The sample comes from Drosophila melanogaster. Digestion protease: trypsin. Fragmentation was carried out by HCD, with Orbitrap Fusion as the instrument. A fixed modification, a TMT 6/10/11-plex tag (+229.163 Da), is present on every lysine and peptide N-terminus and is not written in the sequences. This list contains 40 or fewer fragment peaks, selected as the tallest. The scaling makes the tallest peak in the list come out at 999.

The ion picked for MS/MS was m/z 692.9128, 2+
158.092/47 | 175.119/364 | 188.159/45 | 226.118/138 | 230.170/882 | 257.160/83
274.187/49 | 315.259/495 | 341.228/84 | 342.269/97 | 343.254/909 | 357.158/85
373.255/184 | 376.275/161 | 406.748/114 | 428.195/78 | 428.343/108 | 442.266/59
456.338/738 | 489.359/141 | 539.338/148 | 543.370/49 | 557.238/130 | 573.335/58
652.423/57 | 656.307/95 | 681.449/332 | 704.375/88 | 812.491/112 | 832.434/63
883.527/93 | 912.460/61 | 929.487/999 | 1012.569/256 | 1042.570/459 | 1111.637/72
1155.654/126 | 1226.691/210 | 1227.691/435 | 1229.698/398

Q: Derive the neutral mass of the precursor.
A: The m/z less the proton mass (1.00728), all multiplied by 2, is 1383.811 Da.

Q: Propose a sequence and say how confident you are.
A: ILPQMAEVVR (confidence 0.99)

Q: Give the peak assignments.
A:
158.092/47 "y1-NH3+" | 175.119/364 "y1+" | 188.159/45 "unassigned" | 226.118/138 "int(PQ)" | 230.170/882 "whole tag" | 257.160/83 "y2-NH3+"
274.187/49 "y2+" | 315.259/495 "a1+" | 341.228/84 "unassigned" | 342.269/97 "unassigned" | 343.254/909 "b1+" | 357.158/85 "int(PQM)"
373.255/184 "y3+" | 376.275/161 "unassigned" | 406.748/114 "unassigned" | 428.195/78 "int(PQMA)" | 428.343/108 "a2+" | 442.266/59 "unassigned"
456.338/738 "b2+" | 489.359/141 "unassigned" | 539.338/148 "unassigned" | 543.370/49 "unassigned" | 557.238/130 "int(PQMAE)" | 573.335/58 "y5+"
652.423/57 "unassigned" | 656.307/95 "int(PQMAEV)" | 681.449/332 "b4+" | 704.375/88 "y6+" | 812.491/112 "b5+" | 832.434/63 "y7+"
883.527/93 "b6+" | 912.460/61 "y8-NH3+" | 929.487/999 "y8+" | 1012.569/256 "b7+" | 1042.570/459 "y9+" | 1111.637/72 "b8+"
1155.654/126 "unassigned" | 1226.691/210 "unassigned" | 1227.691/435 "unassigned" | 1229.698/398 "unassigned"

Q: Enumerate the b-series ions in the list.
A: b1, b2, b4, b5, b6, b7 and b8.